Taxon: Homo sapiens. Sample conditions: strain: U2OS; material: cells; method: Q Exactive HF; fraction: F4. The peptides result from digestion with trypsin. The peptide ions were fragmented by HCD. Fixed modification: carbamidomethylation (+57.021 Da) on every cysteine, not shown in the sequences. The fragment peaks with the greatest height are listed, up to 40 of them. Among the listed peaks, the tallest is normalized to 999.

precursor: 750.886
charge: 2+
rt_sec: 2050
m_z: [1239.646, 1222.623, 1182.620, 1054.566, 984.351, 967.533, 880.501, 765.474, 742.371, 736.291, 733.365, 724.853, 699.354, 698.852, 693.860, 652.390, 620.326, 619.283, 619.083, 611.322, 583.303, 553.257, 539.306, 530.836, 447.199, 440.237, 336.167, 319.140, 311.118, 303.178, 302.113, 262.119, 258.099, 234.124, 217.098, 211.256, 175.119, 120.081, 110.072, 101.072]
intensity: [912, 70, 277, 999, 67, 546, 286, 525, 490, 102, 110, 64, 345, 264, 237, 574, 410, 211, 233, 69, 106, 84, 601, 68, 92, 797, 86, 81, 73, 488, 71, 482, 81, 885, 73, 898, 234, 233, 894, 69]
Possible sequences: {"NFGQSSDLLVHQR": "99%"}
Mods: none | Share of listed intensity explained: 80% | Protein match: Zinc finger protein 322 (ZNF322, Q6U7Q0) | Location: 135-147 | Measured neutral mass: 1499.757 Da | Residues whose order the peaks leave open: none
Interpreted peaks:
175.12,y1
303.18,y2
440.24,y3
539.31,y4
652.39,y5
765.47,y6
880.50,y7
967.53,y8
1054.57,y9
1182.62,y10
1239.65,y11
620.33,y11^2
693.86,y12^2
262.12,b2
319.14,b3
447.20,b4
736.29,b7
583.30,y10-NH3^2
1222.62,y11-NH3
611.32,y11-H2O^2
302.11,b3-NH3
234.12,a2
742.37,precursor-NH3^2
101.07,imm Q
110.07,imm H
120.08,imm F